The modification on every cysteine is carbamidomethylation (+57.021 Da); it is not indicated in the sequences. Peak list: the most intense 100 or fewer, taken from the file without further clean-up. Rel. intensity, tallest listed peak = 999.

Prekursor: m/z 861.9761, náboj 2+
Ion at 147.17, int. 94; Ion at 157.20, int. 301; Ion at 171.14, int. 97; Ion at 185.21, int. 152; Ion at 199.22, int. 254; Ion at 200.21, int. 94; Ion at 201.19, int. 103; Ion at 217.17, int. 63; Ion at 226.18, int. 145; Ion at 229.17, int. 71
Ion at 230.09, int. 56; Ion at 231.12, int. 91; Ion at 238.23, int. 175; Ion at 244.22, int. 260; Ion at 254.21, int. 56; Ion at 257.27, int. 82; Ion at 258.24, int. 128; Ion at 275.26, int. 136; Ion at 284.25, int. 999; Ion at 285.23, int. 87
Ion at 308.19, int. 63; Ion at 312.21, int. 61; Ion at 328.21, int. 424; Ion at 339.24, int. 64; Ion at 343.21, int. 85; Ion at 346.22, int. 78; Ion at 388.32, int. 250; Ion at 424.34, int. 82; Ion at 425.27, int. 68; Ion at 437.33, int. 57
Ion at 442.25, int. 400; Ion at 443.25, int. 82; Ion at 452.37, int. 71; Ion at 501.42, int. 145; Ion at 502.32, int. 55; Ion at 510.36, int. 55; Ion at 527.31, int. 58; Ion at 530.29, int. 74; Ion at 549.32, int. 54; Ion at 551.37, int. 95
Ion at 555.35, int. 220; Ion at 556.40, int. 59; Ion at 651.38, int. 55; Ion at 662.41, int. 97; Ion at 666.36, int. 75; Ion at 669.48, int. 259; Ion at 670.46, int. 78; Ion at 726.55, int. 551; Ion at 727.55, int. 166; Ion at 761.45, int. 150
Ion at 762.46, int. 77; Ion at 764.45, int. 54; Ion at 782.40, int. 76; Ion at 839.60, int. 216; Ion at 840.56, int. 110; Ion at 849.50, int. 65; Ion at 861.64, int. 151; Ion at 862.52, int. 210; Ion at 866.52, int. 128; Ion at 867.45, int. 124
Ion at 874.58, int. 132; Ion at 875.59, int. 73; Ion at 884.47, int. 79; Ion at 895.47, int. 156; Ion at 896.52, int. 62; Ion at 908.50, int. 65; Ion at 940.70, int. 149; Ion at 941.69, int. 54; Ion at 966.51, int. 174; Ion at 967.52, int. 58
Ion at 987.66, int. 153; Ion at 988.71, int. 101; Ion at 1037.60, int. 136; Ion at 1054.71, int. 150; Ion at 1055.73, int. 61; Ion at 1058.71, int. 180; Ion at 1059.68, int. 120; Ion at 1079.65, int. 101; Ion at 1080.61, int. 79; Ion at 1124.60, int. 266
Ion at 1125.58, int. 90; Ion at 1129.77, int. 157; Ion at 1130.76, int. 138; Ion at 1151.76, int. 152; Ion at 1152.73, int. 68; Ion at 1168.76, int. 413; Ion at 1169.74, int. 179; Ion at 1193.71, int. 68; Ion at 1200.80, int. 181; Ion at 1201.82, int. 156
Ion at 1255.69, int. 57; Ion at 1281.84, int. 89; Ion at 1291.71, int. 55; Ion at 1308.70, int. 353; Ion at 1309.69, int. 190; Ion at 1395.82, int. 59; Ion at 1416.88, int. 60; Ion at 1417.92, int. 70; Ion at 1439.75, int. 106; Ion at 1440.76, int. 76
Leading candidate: (fo)-AVENINNTLGPALLQK
Assignment confidence: 0.85
Other candidates: none
Chemical formula: C75H127N21O25
Share of listed intensity explained: 41%
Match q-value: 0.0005
Protein's organism: Homo sapiens
Peak labels: 147.17 y1 | 275.26 y2 | 388.32 y3 | 501.42 y4 | 726.55 y7 | 839.60 y8 | 940.70 y9 | 1054.71 y10 | 1168.76 y11 | 1281.84 y12 | 1395.82 y13 | 199.22 b2 | 328.21 b3 | 442.25 b4 | 555.35 b5 | 884.47 b8 | 257.27 y2-18 | 258.24 y2-17 | 424.34 b4-18 | 651.38 b6-18 | 866.52 b8-18 | 1037.60 b10-17 | 171.14 a2 | 527.31 a5 | 669.48 y6 or b6 | 1151.76 b11 or y11-17 | 443.25 b4 isotope | 502.32 y4 isotope | 556.40 b5 isotope | 727.55 y7 isotope | 840.56 y8 isotope | 941.69 y9 isotope | 1055.73 y10 isotope | 1169.74 y11 isotope

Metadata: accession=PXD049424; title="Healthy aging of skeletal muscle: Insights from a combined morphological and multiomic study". Organism of origin: Homo sapiens. Conditions of this sample: material: skeletal muscle biopsy; clinical group: healthy (no neuromuscular disorder); extract: whole tissue protein lysate, tryptic digest. Enzymatic digestion was performed using trypsin. The measurements used Orbitrap Fusion Lumos as the mass spectrometer and HCD for fragmentation. Fragment tolerance: 0.5 m/z.